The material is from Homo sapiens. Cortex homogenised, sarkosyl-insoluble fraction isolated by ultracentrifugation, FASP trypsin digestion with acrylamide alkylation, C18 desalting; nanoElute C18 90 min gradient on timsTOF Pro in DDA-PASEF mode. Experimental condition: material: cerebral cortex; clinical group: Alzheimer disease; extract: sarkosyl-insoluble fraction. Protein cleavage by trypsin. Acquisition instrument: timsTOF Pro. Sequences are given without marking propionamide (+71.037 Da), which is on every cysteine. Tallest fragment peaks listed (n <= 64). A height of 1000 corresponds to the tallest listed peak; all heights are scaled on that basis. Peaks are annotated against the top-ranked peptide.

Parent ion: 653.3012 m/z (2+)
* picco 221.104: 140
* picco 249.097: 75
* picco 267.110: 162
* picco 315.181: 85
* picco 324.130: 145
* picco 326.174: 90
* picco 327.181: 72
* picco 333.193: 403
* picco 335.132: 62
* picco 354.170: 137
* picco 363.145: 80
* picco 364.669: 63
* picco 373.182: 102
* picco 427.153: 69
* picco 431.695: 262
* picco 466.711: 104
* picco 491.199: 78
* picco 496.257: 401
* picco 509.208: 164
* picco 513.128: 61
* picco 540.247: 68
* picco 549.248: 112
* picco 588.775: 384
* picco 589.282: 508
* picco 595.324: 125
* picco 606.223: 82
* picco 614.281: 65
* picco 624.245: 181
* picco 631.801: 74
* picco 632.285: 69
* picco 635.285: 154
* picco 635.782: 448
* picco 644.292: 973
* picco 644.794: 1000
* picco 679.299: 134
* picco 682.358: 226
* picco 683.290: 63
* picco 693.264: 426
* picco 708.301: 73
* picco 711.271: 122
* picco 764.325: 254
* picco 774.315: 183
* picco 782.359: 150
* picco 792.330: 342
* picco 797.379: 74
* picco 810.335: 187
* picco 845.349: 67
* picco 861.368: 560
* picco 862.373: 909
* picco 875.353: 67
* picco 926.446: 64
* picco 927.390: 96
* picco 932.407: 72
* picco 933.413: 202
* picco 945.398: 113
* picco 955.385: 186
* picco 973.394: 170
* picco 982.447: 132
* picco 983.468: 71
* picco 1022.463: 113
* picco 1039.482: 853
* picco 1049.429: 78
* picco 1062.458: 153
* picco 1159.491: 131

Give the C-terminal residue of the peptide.
Residue: lysine (K).

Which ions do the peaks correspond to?
- prec-NH3 2+, 644.79
- prec-H2O 2+, 644.29
- y9, 1039.48
- y10 2+ iso1, 589.28
- b7-H2O, 693.26
- y2, 333.19
- y3, 496.26
- y10 2+, 588.78
- b8-H2O, 792.33
- y5, 682.36
- b8, 810.34
- b9-H2O, 955.39
- b6, 624.25
- b9, 973.39
- b5, 509.21
- b2, 267.11
- b3, 324.13
- y8, 982.45
- b10, 1159.49
- y4, 595.32
- b7, 711.27
- y9-NH3, 1022.46
- y2-H2O, 315.18
- b6-H2O, 606.22
- b4-H2O, 363.15
- b5-H2O, 491.20
- b2-H2O, 249.10
- y6, 797.38

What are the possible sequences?
EHGGQDSVYWK, confident

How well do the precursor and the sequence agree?
The m/z calculates to 653.2966, so the error is +7.1 ppm.

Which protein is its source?
F-box only protein 2 (FBXO2, Q9UK22), residues 270 to 280.

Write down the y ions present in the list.
y2, y3, y4, y5, y6, y8, y9 and y10.